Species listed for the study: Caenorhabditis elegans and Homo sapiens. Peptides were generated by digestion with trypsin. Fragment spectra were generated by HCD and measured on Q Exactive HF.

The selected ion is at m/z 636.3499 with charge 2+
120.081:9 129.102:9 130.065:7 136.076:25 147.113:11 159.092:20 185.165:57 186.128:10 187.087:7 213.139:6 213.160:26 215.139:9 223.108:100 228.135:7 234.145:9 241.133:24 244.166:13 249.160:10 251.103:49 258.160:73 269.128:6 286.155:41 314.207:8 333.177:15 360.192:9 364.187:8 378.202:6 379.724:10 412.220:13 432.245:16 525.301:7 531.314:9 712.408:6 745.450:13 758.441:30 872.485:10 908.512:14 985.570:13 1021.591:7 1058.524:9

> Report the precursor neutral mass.
Taking the proton mass 1.00728 off the m/z and then multiplying by 2 gives 1270.685 Da.

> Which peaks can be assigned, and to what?
129.10: y1-H2O, 136.08: immonium Y, 147.11: y1, 223.11: a2, 251.10: b2, 314.21: internal-TLV, 333.18: y3, 360.19: internal-LYT-H2O, 364.19: b3, 378.20: internal-LYT, 432.25: y4, 531.31: y5, 745.45: y7, 908.51: y8, 1021.59: y9

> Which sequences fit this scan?
1. SYLYTLVVADK, firm, 99%

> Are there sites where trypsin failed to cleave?
Zero missed sites.

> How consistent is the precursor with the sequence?
Calculation gives m/z 636.3477, hence an error of +3.4 ppm.

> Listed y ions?
y1, y3, y4, y5, y7, y8 and y9.

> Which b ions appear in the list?
b2 and b3.